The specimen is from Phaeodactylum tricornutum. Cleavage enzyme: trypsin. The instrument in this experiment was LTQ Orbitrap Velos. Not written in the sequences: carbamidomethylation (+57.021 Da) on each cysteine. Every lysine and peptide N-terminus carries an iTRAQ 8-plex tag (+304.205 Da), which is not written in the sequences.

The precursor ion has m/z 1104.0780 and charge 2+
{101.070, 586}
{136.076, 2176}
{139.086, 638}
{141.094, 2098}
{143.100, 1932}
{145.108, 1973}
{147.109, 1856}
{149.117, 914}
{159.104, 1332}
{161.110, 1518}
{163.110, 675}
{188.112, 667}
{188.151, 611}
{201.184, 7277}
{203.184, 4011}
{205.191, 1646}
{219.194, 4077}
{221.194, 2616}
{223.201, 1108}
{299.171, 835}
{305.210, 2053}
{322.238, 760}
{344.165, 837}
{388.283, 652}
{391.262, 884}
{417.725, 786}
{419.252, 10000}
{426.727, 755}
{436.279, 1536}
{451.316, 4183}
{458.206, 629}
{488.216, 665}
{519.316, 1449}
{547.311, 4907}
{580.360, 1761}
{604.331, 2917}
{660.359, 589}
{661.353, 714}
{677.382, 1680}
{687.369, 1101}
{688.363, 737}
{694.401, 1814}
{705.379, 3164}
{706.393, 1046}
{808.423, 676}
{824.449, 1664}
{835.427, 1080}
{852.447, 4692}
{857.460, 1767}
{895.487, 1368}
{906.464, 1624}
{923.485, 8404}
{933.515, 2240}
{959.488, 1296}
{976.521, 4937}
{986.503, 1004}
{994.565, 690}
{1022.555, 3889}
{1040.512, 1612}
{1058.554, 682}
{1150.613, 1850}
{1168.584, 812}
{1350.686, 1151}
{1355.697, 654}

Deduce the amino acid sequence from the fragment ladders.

Precursor at m/z 1104.0780 and 2+, hence neutral mass 2206.141 Da.

From a start of water plus a proton (19.018), the y ions read from the C-terminal end:
y1 451.316: +432.298 = K(+304.21)
y2 580.360: +129.044 = E
y3 694.401: +114.041 = N
y4 857.460: +163.059 = Y
y5 986.503: +129.043 = E
y? 1355.697: +369.194 = a gap, left open
Spacing between the final y ion and MH+: 851.45 = a gap, left open

From the N-terminus, the b series, with one proton (1.007) as its origin:
b1 419.252: +418.245 = N with the terminal +304.21
b2 547.311: +128.059 = Q
b3 604.331: +57.020 = G
b4 705.379: +101.048 = T
b5 852.447: +147.068 = F
b6 923.485: +71.038 = A
b7 1022.555: +99.070 = V
b8 1150.613: +128.058 = Q
b10 1350.686: +200.073 = a gap (could be A + E, in either order)

From b 1150.613, y 986.503 and the neutral mass: 71.04 = A

For the matched peptide, NQGTFAVQAEYNEK, the calculated mass is 2206.148 Da.

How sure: 99%
Fragment ions: 101.070 is imm. Q, 136.076 is imm. Y, 299.171 is int AVQ, 305.210 is whole tag, 391.262 is a1, 419.252 is b1, 451.316 is y1, 519.316 is a2, 547.311 is b2, 580.360 is y2, 604.331 is b3, 677.382 is y3-NH3, 687.369 is b4-H2O, 694.401 is y3, 705.379 is b4, 824.449 is a5, 835.427 is b5-NH3, 852.447 is b5, 857.460 is y4, 895.487 is a6, 906.464 is b6-NH3, 923.485 is b6, 986.503 is y5, 1022.555 is b7, 1040.512 is y6-NH3, 1150.613 is b8, 1168.584 is y7-NH3, 1350.686 is b10, 1355.697 is y9